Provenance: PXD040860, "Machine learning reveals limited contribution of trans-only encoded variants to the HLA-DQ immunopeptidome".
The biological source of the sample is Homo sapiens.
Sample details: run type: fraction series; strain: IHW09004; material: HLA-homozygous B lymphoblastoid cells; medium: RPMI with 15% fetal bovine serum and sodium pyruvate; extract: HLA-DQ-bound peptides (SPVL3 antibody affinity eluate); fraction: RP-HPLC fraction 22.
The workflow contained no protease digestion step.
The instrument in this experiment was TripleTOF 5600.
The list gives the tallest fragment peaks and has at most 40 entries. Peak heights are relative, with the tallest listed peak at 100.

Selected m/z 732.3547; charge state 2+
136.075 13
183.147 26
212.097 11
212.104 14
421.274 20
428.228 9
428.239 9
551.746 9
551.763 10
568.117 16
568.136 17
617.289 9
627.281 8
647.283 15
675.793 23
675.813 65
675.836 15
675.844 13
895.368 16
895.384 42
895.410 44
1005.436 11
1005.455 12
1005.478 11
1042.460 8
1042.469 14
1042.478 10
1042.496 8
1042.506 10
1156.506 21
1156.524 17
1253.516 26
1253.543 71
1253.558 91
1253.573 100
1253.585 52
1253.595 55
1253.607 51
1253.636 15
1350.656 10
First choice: LPPNFPYRDDVM (0.90)
PTMs: none
Precursor mass error: +2.3 ppm
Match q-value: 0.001
Protein: Lysosomal-associated transmembrane protein 4B (LAPTM4B, Q86VI4)
Location: 227-238
Organism: Homo sapiens
Observed mass: 1462.695 Da
Order not shown by the fragments: P6-M12
Annotation: {"immonium Y": 136.075, "a2": 183.147, "y10++": 627.281, "internal PYRDD": 647.283, "y11++": 675.813, "y7": 895.410, "y8": 1042.469, "y9": 1156.506, "y10": 1253.558}